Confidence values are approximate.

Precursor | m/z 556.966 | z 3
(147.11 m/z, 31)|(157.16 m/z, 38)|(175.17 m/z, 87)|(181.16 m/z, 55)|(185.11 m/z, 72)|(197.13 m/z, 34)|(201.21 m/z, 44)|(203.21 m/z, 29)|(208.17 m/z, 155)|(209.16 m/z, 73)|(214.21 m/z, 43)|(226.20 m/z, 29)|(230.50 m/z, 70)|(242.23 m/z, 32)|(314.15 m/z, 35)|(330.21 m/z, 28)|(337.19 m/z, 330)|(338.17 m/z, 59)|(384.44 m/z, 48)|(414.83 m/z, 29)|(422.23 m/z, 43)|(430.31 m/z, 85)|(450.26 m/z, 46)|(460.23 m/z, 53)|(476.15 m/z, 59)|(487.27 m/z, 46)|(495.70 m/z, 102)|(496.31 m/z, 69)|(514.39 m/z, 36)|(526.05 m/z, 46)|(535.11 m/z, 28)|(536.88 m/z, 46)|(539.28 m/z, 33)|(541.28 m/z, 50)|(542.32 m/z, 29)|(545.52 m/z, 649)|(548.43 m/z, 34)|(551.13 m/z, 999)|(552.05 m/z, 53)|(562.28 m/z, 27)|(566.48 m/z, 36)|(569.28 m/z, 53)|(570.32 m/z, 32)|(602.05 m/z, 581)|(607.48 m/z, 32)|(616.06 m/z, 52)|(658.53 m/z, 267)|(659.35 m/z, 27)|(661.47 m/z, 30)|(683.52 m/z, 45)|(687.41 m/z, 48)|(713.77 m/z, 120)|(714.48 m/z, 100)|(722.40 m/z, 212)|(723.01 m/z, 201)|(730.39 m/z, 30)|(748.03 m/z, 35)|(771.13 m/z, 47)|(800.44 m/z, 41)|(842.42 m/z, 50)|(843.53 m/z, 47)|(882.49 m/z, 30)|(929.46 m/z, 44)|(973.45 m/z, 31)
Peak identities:
175.17,y1 +R
460.23,y3 +RE
430.31,y7^2
495.70,y8^2 +M
545.52,y9^2 +V
602.05,y10^2 +I
658.53,y11^2 +L
722.40,y12^2 +Q
771.13,y13^2 +P
226.20,b2 +QP
683.52,b12^2
748.03,b13^2 +E
208.17,b2-18
337.19,b3-17
450.26,b4-17
713.77,y12-18^2 or y12-17^2
551.13,precursor-18^3
ID: QPQLIVMGNLDRER (99%)
Modified residues: none | Theoretical neutral mass: 1667.8777 Da | Intensity explained: 64% | Bond coverage: 10 of 13 | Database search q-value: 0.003 | Taxon: Mus musculus | Observed mass: 1667.876 Da | Residues the ladder does not order: G8-D11

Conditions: Sample organism: Mus musculus. Conditions of this sample: material: pancreatic cancer cells; genotype: wild type (parental); extract: cell surface biotinylation enrichment. The peptides result from digestion with trypsin. The spectra come from Orbitrap Fusion Lumos, and fragmentation was by HCD. Fragment tolerance: 0.5 m/z.